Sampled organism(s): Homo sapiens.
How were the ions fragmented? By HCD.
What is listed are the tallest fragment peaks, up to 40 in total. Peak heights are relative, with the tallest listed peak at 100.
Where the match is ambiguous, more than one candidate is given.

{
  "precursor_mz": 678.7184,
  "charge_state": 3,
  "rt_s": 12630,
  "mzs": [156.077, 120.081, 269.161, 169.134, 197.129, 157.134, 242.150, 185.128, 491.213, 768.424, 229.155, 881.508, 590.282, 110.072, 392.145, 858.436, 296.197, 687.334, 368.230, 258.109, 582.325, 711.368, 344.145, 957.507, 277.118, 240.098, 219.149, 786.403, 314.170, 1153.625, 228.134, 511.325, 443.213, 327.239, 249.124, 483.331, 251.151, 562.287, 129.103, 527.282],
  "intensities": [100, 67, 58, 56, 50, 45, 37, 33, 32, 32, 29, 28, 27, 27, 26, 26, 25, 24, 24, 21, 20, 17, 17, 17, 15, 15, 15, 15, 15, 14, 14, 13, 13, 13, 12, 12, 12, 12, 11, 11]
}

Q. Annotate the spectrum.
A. 156.077 y1 +H, 269.161 y2 +L, 368.230 y3 +V, 582.325 y5 +DV, 711.368 y6 +E, 858.436 y7 +F, 957.507 y8 +V, 1153.625 y10 +PV, 185.128 b2 +AL, 242.150 b3 +G, 511.325 b6 +LGV, 768.424 b8 +EQ, 881.508 b9 +L, 251.151 y2-H2O, 157.134 a2, 483.331 a6, 169.134 internal-PV-CO, 197.129 internal-PV, 228.134 internal-GLG, 240.098 internal-EQ-H2O, 249.124 internal-FE-CO, 258.109 internal-EQ, 277.118 internal-FE, 296.197 internal-PVV, 314.170 internal-DVV, 344.145 internal-EDV, 392.145 internal-FED, 443.213 internal-EDVV, 491.213 internal-VFED, 687.334 internal-PVVFED, 110.072 H immonium, 120.081 F immonium

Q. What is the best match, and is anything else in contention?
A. ALGLGVEQLPVVFEDVVLH (prob. 99%)